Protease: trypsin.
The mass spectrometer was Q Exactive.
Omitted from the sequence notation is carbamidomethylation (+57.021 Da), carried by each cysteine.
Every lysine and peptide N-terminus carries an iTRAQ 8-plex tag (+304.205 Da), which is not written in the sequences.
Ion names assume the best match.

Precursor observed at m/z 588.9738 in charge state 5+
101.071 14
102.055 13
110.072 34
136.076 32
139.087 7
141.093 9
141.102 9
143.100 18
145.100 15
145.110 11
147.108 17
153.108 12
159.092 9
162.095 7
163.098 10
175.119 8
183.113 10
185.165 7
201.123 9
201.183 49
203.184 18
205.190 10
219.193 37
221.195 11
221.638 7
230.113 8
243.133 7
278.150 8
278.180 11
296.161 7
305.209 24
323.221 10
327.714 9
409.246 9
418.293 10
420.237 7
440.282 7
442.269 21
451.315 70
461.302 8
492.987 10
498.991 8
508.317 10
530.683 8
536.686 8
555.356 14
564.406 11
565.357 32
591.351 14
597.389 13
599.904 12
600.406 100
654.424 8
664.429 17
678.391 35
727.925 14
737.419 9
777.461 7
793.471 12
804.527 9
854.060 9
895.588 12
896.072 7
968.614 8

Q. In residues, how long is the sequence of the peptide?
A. Residues: 18.

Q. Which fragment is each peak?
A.
mz,ion
451.315,y1
565.357,y2
664.429,y3
793.471,y4
442.269,b1
221.638,b1 2+
555.356,b2
278.180,b2 2+
654.424,b3
327.714,b3 2+
600.406,b5 2+
498.991,b8 3+
804.527,b9 2+
536.686,b9 3+
854.060,b10 2+
968.614,b12 2+
895.588,b11-H2O 2+
896.072,b11-NH3 2+
183.113,internal-VT-H2O
201.123,internal-VT
230.113,internal-TQ
243.133,internal-IE
278.150,internal-PPT-H2O
296.161,internal-PPT
409.246,internal-PPTI
101.071,imm. Q
102.055,imm. E
110.072,imm. H

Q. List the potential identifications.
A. HIVLKPPTIVTQVIEVNK (prob. 99%)

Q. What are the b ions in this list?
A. b1, b2, b3, b5, b8, b9, b10 and b12.